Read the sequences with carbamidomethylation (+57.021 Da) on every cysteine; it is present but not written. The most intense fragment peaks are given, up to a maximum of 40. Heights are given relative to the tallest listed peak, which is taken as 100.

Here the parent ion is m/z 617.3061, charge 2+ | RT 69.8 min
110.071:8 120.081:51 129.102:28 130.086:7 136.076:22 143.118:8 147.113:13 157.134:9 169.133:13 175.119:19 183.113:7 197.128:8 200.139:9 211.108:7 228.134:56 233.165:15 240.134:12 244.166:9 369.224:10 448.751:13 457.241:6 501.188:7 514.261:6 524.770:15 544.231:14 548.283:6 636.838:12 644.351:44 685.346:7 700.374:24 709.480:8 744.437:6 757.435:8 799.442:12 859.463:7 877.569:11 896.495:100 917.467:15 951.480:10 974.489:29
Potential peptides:
#1 STQCIPVSWR, probability 90%
Modifications: only the fixed ones
Molecular formula: C53H84N16O16S
Bond coverage: 4 of 9
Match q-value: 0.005
Order not shown by the fragments: S1-Q3, P6-W9
Matched peaks:
- 175.119: y1
- 514.261: y8-H2O++
- 644.351: y5
- 757.435: y6
- 917.467: y7

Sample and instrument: In terms of species, the sample is from Bos taurus. The sample: material: rod outer segment membranes. The peptides come from proteins digested with trypsin. Data were collected with HCD fragmentation on Orbitrap Exploris 480.